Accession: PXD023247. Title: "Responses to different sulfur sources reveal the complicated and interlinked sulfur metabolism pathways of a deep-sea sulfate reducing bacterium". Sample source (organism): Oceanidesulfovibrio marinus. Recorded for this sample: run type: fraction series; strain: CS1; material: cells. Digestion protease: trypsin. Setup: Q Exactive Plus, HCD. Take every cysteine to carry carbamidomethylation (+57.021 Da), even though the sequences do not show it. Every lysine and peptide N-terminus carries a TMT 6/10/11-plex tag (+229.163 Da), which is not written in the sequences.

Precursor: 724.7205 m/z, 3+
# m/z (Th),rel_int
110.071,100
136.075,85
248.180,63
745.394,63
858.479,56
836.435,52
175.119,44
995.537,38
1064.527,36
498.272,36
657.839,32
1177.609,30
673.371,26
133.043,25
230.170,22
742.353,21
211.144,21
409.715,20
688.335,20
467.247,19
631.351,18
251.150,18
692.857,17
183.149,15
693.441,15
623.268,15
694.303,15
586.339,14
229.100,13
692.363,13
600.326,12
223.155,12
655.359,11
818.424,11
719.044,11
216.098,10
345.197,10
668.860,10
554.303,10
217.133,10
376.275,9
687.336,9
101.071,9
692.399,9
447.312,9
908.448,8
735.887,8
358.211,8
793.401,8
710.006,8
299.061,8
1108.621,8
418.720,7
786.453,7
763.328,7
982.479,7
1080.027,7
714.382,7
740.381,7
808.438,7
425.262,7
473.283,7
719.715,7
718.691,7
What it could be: {"DLQSYPMIHLNGTGAVAR": "99%"}
Mods: only the fixed ones
Molecular formula: C92[13C]4H155N26[15N]O28S
Error: +1.7 ppm
Explained intensity: 64%
Bonds covered: 11 of 17
Peaks accounted for: 101.071: immonium Q | 110.071: immonium H | 136.075: immonium Y | 175.119: y1+ | 216.098: int(QS) | 223.155: int(IH-CO) | 229.100: int(PM) | 230.170: cleaved tag | 251.150: int(IH) | 345.197: b1+ | 473.283: y5+ | 498.272: y10++ | 586.339: b3+ | 631.351: y7+ | 655.359: b4-H2O+ | 657.839: b9++ | 668.860: y13++ | 673.371: b4+ | 714.382: b10++ | 719.044: parent-NH3+++ | 745.394: y8+ | 808.438: a5+ | 818.424: b5-H2O+ | 836.435: b5+ | 858.479: y9+ | 995.537: y10+ | 1064.527: b7+ | 1108.621: y11+ | 1177.609: b8+